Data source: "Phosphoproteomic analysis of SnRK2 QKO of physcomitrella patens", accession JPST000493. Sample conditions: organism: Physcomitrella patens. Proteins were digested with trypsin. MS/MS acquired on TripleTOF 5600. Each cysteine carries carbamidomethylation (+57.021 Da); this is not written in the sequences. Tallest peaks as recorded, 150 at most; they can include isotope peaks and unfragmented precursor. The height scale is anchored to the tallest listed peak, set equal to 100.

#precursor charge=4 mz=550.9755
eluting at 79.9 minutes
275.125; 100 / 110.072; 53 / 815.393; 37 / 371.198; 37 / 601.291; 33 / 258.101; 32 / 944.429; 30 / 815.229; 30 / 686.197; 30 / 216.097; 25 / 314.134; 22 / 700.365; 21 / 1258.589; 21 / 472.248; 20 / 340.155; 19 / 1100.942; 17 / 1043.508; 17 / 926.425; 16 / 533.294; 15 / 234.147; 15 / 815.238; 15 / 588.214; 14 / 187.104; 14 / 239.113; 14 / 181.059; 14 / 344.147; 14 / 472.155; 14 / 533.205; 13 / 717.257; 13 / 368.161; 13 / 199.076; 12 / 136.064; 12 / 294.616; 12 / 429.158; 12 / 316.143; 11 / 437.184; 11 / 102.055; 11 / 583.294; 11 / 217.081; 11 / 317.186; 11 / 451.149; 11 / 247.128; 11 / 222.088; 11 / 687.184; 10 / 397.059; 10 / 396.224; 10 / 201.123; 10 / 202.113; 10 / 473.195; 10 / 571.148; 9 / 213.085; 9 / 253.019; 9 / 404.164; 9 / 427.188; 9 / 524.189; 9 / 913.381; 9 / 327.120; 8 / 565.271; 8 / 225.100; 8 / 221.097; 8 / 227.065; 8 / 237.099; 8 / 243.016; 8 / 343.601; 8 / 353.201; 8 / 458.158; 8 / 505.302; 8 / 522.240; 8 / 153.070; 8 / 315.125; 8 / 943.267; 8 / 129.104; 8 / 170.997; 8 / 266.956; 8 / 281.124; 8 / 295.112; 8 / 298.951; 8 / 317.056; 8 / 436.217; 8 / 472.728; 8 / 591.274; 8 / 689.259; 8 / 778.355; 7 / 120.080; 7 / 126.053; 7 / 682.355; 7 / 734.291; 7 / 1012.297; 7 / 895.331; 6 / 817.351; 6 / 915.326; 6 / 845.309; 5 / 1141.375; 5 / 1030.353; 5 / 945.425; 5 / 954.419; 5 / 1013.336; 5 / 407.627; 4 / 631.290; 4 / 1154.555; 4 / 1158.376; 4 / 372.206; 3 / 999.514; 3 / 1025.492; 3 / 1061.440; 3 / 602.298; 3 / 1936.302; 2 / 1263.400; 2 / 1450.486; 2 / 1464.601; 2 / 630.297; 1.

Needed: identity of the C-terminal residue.
That is lysine (K).

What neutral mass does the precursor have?
The m/z less the proton mass (1.00728), all multiplied by 4, is 2199.873 Da.

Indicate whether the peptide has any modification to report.
Yes. The peptide carries the following: phosphorylation on T3.

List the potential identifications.
HHT[+79.9663]DDEQSQVEDVETHSK
ID confidence: 0.99
Lower-ranked matches: none

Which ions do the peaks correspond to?
102.055 immonium E, 110.072 immonium H, 129.104 y1-H2O, 216.097 internal QS, 225.100 internal HS, 234.147 y2, 237.099 b4-H3PO4++, 239.113 internal TH, 247.128 a2, 275.125 b2, 294.616 b5-H3PO4++, 343.601 b5++, 344.147 internal VED, 353.201 y3-H2O, 371.198 y3, 472.155 b7++, 472.248 y4, 472.728 y8++, 473.195 b4-H3PO4, 583.294 y5-H2O, 588.214 b5-H3PO4, 601.291 y5, 602.298 y5 M+1, 682.355 y6-H2O, 686.197 b5, 700.365 y6, 717.257 b6-H3PO4, 815.238 b6, 815.393 y7, 845.309 b7-H3PO4, 926.425 y8-H2O, 944.429 y8, 945.425 y8 M+1, 1012.297 b8-H2O, 1025.492 y9-H2O, 1043.508 y9, 1100.942 parent++, 1141.375 b9-NH3, 1154.555 y10-NH3, 1158.376 b9, 1258.589 y11

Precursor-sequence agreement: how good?
Since the calculated m/z is 550.9749, the error works out to +1.0 ppm.

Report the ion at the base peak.
The signal at m/z 275.125 is annotated b2: the first 2 residues (HH), charge 1+.